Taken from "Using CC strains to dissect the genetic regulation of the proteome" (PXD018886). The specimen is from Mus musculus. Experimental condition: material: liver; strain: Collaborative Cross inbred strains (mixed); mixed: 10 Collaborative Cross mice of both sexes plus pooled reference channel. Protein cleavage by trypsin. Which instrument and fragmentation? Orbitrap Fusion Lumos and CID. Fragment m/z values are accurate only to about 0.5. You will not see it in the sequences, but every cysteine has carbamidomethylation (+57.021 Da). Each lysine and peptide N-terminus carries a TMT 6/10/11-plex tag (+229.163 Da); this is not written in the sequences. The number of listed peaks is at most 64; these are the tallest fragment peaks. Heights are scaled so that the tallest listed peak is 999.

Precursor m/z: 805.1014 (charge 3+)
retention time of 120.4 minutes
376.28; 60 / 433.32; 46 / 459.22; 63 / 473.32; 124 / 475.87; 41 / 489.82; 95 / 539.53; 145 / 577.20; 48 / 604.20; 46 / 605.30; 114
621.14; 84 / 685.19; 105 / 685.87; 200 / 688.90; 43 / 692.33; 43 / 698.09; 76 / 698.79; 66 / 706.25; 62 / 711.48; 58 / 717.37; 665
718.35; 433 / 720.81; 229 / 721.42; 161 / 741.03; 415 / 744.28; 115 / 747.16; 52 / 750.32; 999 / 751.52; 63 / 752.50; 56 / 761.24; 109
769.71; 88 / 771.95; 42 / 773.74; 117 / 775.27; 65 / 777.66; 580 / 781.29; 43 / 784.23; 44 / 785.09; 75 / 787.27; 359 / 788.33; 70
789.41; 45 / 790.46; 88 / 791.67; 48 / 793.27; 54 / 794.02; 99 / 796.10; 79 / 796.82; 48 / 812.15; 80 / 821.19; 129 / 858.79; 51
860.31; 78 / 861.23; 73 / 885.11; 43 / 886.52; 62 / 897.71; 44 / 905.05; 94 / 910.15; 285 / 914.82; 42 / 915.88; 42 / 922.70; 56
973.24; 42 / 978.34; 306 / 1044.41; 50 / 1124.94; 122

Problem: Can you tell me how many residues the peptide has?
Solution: Number of residues: 19.

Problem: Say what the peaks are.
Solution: y4 at 459.22, y7 at 860.31, y9 at 1044.41, b7²⁺ at 489.82, b8²⁺ at 539.53, b9²⁺ at 621.14, b10²⁺ at 685.87, b11²⁺ at 720.81, b12²⁺ at 777.66, b13²⁺ at 821.19, b15²⁺ at 978.34, b17³⁺ at 717.37, b18²⁺ at 1124.94, b13-H2O²⁺ at 812.15, b14-H2O²⁺ at 905.05, b18³⁺ or b5-H2O at 750.32

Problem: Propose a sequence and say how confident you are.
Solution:
* RPEGVPLVYEALSWQHGVF | 99%

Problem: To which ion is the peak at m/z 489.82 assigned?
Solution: m/z 489.82 = b7²⁺; the first 7 residues (RPEGVPL), charge 2+.

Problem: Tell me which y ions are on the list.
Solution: y4, y7 and y9.